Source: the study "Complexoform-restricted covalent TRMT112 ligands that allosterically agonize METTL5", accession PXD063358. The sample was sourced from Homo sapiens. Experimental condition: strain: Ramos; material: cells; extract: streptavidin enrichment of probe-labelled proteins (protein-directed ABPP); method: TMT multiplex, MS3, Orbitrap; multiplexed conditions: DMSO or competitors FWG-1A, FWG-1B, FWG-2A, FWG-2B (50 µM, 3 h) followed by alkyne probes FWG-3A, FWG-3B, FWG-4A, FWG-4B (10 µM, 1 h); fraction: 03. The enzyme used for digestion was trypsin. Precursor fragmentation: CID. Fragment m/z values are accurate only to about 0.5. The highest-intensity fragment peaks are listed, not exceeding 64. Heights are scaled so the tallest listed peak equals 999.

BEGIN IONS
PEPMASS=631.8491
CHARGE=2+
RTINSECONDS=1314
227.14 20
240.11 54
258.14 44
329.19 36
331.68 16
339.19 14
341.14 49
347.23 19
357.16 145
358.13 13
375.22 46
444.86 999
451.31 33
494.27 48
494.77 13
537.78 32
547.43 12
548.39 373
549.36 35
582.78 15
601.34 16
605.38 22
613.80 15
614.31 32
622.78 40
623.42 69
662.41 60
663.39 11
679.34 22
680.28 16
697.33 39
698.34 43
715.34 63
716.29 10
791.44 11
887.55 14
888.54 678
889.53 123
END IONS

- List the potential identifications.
  STSVPENPK[+304.2071]
Certainty: 99%

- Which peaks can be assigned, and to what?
  b3-H2O (258.14) | b4-H2O (357.16) | b4-H2O iso1 (358.13) | b4 (375.22) | y5²⁺ (444.86) | y1 (451.31) | y6²⁺ (494.27) | y7²⁺ (537.78) | y2 (548.39) | y2 iso1 (549.36) | b6 (601.34) | precursor-H2O²⁺ (622.78) | y3 (662.41) | y3 iso1 (663.39) | b7-H2O (697.33) | b7-NH3 (698.34) | b7 (715.34) | b7 iso1 (716.29) | y5 (888.54) | y5 iso1 (889.53)

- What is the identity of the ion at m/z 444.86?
  m/z 444.86 = y5²⁺; the last 5 residues (PENPK), charge 2+.

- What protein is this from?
  Glucocorticoid receptor (NR3C1, P04150), residues 132 to 140.

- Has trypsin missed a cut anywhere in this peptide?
  No site was missed.